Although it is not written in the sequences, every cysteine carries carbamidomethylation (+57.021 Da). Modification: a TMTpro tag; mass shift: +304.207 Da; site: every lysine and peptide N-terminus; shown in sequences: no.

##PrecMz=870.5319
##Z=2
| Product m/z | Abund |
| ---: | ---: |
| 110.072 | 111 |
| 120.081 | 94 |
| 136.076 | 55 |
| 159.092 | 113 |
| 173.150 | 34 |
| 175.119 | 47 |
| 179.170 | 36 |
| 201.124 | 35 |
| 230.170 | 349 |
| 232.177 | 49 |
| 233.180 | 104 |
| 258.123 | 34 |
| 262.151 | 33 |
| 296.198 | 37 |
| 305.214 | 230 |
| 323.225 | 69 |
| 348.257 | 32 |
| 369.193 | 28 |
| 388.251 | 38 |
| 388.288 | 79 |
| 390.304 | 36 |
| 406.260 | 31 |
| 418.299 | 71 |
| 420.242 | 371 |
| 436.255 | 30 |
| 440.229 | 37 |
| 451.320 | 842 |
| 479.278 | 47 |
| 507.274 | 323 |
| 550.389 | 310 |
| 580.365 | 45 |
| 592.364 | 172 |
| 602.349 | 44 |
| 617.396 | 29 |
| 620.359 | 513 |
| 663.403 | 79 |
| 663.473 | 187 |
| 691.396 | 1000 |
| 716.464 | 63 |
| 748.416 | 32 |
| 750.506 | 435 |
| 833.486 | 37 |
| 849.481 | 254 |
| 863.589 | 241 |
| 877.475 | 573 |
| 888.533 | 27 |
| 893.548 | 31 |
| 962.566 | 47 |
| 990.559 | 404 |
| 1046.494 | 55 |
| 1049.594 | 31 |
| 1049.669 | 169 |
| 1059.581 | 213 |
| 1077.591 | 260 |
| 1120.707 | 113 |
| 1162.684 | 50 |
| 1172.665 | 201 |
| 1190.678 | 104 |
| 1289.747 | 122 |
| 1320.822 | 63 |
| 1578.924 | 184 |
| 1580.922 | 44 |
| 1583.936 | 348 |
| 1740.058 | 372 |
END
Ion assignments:
ion	m/z
y1	451.320
y2	550.389
y3	663.473
y4	750.506
y5	863.589
y6	1049.669
y7	1120.707
y8++	617.396
y9	1320.822
b1	420.242
b2	507.274
b3	620.359
b4	691.396
b5	877.475
b6	990.559
b7	1077.591
b8	1190.678
b9	1289.747
b3-H2O	602.349
b7-H2O	1059.581
b8-H2O	1172.665
a2	479.278
a3	592.364
a4	663.403
a5	849.481
a6	962.566
a7	1049.594
a8	1162.684
parent	1740.058
internal SL	201.124
internal AW	258.123
imm. W	159.092
cleaved tag	305.214
Interpretation: DSLAWLSLVK (prob. 0.99)
Modified residues: only the fixed ones
Chemical formula: C69[13C]14H136N14[15N]4O21
Backbone bonds with an ion: 9 of 9
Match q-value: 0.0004
Observed mass: 1739.049 Da

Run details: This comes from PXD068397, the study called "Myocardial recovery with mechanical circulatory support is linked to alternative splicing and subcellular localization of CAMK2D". Biological source: Homo sapiens. Cleavage enzyme: trypsin. Data were collected on Q Exactive HF-X. Peaks come from MaxQuant's processed lists, in which most multiply charged fragments are given as 1+.